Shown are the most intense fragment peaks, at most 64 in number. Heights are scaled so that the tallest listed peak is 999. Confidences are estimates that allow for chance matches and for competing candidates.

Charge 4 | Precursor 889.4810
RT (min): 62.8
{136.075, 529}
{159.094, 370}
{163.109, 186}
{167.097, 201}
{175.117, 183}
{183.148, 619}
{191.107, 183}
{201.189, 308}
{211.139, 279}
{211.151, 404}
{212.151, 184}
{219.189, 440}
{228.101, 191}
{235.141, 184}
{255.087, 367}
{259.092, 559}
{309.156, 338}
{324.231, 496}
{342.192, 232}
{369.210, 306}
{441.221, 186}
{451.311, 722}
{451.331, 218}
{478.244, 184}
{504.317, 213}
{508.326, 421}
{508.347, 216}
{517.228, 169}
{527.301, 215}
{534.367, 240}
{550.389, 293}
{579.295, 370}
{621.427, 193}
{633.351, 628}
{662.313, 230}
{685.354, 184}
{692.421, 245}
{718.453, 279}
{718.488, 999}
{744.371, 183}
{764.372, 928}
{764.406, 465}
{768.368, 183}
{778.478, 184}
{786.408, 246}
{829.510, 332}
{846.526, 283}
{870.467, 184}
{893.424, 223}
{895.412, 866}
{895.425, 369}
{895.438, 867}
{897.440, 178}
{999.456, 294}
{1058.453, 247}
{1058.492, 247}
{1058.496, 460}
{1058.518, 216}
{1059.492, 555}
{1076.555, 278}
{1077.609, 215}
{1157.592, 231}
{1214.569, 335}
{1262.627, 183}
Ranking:
* (+304.21)-GAAEMMYVGSTLPLLPIIMWDDQPIGK(+304.21), 90%
PTMs: an iTRAQ 8-plex tag on the N-terminus and an iTRAQ 8-plex tag on K27
Formula: C148[13C]14H260N36[15N]2O44S3
Theoretical neutral mass: 3553.8848 Da
Mass error: +2.8 ppm
Share of listed intensity explained: 38%
Source protein: aminodeoxychorismate lyase (Ahy_B08g092532, A0A444Y468)
Location: 290-316
Order not fixed by the main ion series: G1-A3, S10-D22
Fragment assignments: [(136.075, "imm Y"), (159.094, "imm W"), (324.231, "internal-LPL"), (451.311, "y1"), (504.317, "b3"), (508.347, "y2"), (534.367, "internal-PLLPI"), (621.427, "y3"), (633.351, "b4"), (718.488, "y4"), (764.406, "b5"), (829.510, "y5-NH3"), (846.526, "y5"), (895.438, "b6"), (1058.496, "b7"), (1059.492, "b7 13C"), (1157.592, "b8"), (1214.569, "b9")]

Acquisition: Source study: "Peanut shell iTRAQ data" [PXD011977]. Sample from Arachis hypogaea. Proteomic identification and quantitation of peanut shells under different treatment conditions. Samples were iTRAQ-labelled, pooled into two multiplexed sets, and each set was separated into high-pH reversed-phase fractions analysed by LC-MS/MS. Experimental condition: run type: fraction series; material: shell; extract: high-pH reversed-phase peptide fraction; itraq channels: mixed treatment conditions. Protein cleavage by trypsin. MS used: TripleTOF 5600.